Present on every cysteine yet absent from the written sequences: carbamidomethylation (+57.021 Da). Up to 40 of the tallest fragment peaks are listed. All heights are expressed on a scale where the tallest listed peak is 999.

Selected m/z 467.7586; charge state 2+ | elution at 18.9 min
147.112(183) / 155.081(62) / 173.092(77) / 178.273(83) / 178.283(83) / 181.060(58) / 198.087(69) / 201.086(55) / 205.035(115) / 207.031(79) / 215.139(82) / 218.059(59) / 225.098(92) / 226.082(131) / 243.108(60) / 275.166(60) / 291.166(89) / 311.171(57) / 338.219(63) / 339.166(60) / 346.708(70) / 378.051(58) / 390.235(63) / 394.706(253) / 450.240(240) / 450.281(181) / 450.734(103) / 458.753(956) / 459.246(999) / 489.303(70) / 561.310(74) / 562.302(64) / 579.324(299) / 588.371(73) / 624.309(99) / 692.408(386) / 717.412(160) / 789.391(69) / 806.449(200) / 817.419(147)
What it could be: {"QNLERFK": "almost certain, 99%"}
Modifications: none | Formula: C41H67N13O12 | Monoisotopic mass: 933.5032 Da | Precursor mass error: -0.6 ppm | Backbone bonds with an ion: 5 of 6 | Measured neutral mass: 933.503 Da | Residues the ladder does not order: R5-F6
Fragment annotation: 147.112 = y1, 450.281 = y3, 579.324 = y4, 692.408 = y5, 346.708 = y5++, 806.449 = y6, 243.108 = b2, 394.706 = b6++, 561.310 = y4-H2O, 562.302 = y4-NH3, 225.098 = b2-H2O, 226.082 = b2-NH3, 339.166 = b3-NH3, 624.309 = b5-NH3, 458.753 = precursor-H2O++, 459.246 = precursor-NH3++
Likely co-fragmented peptide: GCEVVVSGK (2+), giving 218.059 = b2, 291.166 = y3, 390.235 = y4, 489.303 = y5, 588.371 = y6, 717.412 = y7

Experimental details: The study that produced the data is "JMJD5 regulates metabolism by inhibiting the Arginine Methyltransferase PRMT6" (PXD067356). Organisms in this study: Homo sapiens and Mus musculus. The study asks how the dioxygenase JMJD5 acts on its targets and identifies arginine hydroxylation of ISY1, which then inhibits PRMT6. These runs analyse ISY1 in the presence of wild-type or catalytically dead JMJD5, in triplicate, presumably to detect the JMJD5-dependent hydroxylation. Conditions of this sample: genotype: JMJD5 catalytically dead mutant. The proteins underwent trypsin digestion. Mass spectrometer: Orbitrap Fusion Lumos. Fragmentation method: HCD.